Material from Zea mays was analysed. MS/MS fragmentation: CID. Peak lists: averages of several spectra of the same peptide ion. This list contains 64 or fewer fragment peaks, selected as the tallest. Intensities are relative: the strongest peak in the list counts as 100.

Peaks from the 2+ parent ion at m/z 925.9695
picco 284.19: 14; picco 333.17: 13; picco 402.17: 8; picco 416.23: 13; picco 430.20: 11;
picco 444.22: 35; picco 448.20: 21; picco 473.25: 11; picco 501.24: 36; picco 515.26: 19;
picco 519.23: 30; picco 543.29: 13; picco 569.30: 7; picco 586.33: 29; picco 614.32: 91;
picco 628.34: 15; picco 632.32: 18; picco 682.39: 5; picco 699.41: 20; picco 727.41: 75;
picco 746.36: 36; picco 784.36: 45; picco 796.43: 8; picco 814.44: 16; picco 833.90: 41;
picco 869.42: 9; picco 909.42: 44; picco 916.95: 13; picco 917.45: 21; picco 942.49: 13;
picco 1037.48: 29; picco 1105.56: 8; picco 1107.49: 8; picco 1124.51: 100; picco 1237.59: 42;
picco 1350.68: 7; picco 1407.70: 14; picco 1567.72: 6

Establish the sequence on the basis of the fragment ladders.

The neutral mass of the precursor (m/z 925.9695, 2+) is 1849.924 Da.

We read the y series from the C-terminus, starting from water plus a proton (19.018):
y 333.17: +314.15 = a gap that could be Q + W
y 448.20: +115.03 = D
y 519.23: +71.03 = A
y 632.32: +113.09 = L/I
y 746.36: +114.04 = N
y 909.42: +163.06 = Y
y 1037.48: +128.06 = Q
y 1124.51: +87.03 = S
y 1237.59: +113.08 = L/I
y 1350.68: +113.09 = L/I
y 1407.70: +57.02 = G
y 1567.72: +160.02 = a gap that could be C + G
What remains between the final y ion and the whole peptide (MH+)? 283.21 = a gap, not read here

Start at 1.007 (a proton) and follow the b series from the N-terminus:
b 284.19: +283.18 = a gap, not read here
b 444.22: +160.03 = a gap that could be C + G
b 501.24: +57.02 = G
b 614.32: +113.08 = L/I
b 727.41: +113.09 = L/I
b 814.44: +87.03 = S
b 942.49: +128.05 = Q
b 1105.56: +163.07 = Y

Together the steps give [gap 283.18][gap 160.03]GLLSQYNLAD[gap 314.15], with each open stretch written as its mass. Each L may be isoleucine.

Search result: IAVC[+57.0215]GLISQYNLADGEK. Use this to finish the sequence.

The gap of 283.18 is IAV, calculated 283.190.
The gap of 160.03 is C[+57.0215], calculated 160.031.
The gap of 314.15 is GEK, calculated 314.159.
The peptide's calculated mass is 1849.924 Da.

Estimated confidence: 99%
Peak labels: y(3)+ at 333.17 | y(4)+ at 448.20 | y(5)+ at 519.23 | y(6)+ at 632.32 | y(7)+ at 746.36 | y(8)+ at 909.42 | y(9)+ at 1037.48 | y(10)+ at 1124.51 | y(11)+ at 1237.59 | y(12)+ at 1350.68 | y(13)+ at 1407.70 | y(14)+ at 1567.72 | y(14)++ at 784.36 | y(15)++ at 833.90 | y(16)++ at 869.42 | b(3)+ at 284.19 | b(4)+ at 444.22 | b(5)+ at 501.24 | b(6)+ at 614.32 | b(7)+ at 727.41 | b(8)+ at 814.44 | b(9)+ at 942.49 | b(10)+ at 1105.56 | y(10)-NH3+ at 1107.49 | b(8)-H2O+ at 796.43 | a(4)+ at 416.23 | a(5)+ at 473.25 | a(6)+ at 586.33 | a(7)+ at 699.41 | precursor-H2O++ at 916.95 | precursor-NH3++ at 917.45 | internal VC[+57.0215]GL at 430.20